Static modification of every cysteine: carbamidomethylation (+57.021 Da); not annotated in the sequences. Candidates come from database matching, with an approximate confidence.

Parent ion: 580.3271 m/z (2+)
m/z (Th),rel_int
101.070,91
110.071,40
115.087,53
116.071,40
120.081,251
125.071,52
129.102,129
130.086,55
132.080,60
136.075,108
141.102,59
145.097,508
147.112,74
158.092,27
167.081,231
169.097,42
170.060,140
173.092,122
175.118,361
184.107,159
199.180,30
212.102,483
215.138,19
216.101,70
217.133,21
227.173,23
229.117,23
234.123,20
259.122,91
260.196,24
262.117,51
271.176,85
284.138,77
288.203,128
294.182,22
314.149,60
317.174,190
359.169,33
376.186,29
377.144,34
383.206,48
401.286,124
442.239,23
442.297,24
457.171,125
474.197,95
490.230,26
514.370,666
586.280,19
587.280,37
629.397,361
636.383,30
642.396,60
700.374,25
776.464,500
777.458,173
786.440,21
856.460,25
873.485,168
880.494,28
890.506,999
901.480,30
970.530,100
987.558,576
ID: TAPNFDLIIR, very high
Modified residues: none; Chemical formula: C53H86N14O15; Error: -0.1 ppm; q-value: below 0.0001; Protein match: Uncharacterized protein (HMPREF9195_01048, A0AA87TFA0); Position in protein: 199-208; Order not fixed by the main ion series: T1-A2
Peaks accounted for:
| m/z | ion |
|---|---|
| 175.118 | y1 |
| 288.203 | y2 |
| 401.286 | y3 |
| 514.370 | y4 |
| 629.397 | y5 |
| 776.464 | y6 |
| 890.506 | y7 |
| 987.558 | y8 |
| 173.092 | b2 |
| 158.092 | y1-NH3 |
| 271.176 | y2-NH3 |
| 873.485 | y7-NH3 |
| 970.530 | y8-NH3 |
| 145.097 | a2 |
| 141.102 | int(AP-CO) |
| 169.097 | int(AP) |
| 184.107 | int(PN-CO) |
| 199.180 | int(LI-CO) |
| 212.102 | int(PN) |
| 227.173 | int(LI) |
| 229.117 | int(DL) |
| 234.123 | int(NF-CO) |
| 262.117 | int(NF) |
| 359.169 | int(PNF) |
| 376.186 | int(FDL) |
| 377.144 | int(NFD) |
| 474.197 | int(PNFD) |
| 490.230 | int(NFDL) |
| 587.280 | int(PNFDL) |
| 120.081 | immonium F |

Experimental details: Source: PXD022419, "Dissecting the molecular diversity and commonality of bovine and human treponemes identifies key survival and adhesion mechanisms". Conditions of this sample: material: cell pellet. Enzyme: trypsin. Spectrometer: Q Exactive.